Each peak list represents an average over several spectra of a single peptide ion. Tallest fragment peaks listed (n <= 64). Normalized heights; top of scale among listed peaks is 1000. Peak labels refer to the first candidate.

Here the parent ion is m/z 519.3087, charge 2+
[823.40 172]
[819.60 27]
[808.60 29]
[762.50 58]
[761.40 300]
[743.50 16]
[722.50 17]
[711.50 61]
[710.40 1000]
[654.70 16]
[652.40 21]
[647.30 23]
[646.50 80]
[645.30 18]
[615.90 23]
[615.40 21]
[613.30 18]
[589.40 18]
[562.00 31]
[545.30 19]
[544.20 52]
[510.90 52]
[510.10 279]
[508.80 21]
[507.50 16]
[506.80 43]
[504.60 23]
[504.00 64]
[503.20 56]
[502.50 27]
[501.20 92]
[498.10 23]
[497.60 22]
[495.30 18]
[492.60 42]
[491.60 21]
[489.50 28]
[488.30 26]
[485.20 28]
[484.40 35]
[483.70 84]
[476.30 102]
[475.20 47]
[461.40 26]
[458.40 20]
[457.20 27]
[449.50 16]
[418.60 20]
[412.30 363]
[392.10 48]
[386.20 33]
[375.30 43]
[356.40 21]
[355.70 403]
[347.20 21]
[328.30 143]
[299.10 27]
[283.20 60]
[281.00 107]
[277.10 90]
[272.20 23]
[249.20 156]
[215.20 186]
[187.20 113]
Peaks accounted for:
m/z 187.20: a2
m/z 215.20: b2
m/z 272.20: y2
m/z 328.30: b3
m/z 355.70: y6(2+)
m/z 386.20: y3
m/z 412.30: y7(2+)
m/z 510.10: p-H2O(2+)
m/z 652.40: b6
m/z 710.40: y6
m/z 711.50: y6 M+1
m/z 823.40: y7
Assignment: TIIPQVNPR 99%
Chemical formula: C46H80N14O13
Theoretical neutral mass: 1036.6029 Da
Explained intensity: 55%
Species: Schizosaccharomyces pombe

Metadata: The sample under study is from Schizosaccharomyces pombe. Spectra were acquired by CID fragmentation. Low-resolution MS/MS; allow 0.5 m/z on fragment masses.